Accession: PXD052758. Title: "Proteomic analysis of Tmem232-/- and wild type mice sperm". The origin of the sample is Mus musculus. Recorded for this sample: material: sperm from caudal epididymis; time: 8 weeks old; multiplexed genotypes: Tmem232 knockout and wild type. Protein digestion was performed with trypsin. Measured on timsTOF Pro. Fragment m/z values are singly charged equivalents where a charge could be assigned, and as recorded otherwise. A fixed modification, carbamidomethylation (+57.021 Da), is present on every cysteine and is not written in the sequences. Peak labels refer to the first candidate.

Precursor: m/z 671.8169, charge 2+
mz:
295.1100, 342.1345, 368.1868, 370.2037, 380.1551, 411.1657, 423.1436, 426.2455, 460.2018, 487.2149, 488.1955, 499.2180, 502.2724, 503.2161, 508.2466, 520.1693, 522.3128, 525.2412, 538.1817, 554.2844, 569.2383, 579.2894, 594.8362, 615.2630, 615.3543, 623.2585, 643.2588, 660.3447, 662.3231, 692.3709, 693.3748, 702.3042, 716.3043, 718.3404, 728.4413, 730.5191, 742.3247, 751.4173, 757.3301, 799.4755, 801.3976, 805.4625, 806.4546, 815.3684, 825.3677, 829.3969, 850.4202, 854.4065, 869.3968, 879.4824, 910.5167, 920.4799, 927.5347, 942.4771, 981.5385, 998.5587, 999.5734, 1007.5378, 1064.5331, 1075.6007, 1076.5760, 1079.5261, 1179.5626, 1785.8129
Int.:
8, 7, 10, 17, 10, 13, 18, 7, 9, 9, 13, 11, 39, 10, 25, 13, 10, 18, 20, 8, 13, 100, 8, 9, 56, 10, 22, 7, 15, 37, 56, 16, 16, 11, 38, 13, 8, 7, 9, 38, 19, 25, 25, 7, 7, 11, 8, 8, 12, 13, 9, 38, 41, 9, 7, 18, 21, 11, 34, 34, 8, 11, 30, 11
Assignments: b4 423.1436, y4 508.2466, b5-H2O 520.1693, b5 538.1817, y5 579.2894, y6 692.3709, y7 805.4625, y8 920.4799, y9 1007.5378, y10 1064.5331, y11 1179.5626
Putative peptide: YDGSDLIAMTTR (very high, 99%)
Calculated mass: 1341.6235 Da | Error: -3.1 ppm | Matched intensity: 30% | Bonds covered: 8 of 11 | Observed mass: 1341.619 Da | Residues whose order the peaks leave open: M9-R12